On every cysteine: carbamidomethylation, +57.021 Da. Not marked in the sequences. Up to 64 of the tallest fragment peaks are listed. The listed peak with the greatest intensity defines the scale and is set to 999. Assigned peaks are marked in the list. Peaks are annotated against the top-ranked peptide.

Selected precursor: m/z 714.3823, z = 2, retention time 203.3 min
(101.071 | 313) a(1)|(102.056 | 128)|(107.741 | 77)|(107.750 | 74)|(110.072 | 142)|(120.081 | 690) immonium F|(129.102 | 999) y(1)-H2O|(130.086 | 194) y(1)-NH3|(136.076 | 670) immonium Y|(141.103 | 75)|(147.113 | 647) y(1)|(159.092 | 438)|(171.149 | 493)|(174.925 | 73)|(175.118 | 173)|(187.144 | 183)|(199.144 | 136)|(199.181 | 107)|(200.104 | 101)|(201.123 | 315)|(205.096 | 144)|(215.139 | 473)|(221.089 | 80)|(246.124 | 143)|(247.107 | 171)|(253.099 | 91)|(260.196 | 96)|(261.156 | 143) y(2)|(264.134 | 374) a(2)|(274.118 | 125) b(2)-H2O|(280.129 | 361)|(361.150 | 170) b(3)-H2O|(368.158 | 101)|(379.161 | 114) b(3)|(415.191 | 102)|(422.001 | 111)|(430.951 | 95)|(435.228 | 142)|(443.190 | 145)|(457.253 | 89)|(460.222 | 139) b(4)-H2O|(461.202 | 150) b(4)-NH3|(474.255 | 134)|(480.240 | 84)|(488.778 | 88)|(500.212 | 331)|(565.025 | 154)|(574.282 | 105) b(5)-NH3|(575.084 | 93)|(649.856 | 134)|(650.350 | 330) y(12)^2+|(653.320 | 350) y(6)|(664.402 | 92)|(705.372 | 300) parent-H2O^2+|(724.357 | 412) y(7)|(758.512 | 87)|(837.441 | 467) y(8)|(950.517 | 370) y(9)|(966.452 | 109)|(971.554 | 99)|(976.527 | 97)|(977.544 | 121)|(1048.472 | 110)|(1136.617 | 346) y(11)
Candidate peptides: {"QYSVLLASGTFNK": 0.99}
Chemical formula: C65H102N16O20
Calculated mass: 1426.7456 Da
Precursor error: +3.1 ppm
Matched intensity: 53%
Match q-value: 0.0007
Measured neutral mass: 1426.750 Da
Order taken from the database: S8-F11

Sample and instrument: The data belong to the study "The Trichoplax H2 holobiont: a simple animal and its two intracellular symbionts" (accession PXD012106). Sample: Trichoplax sp. H2. Experimental condition: material: whole animals. Cleavage enzyme: trypsin. The mass spectrometer used was Q Exactive, with HCD as the fragmentation method.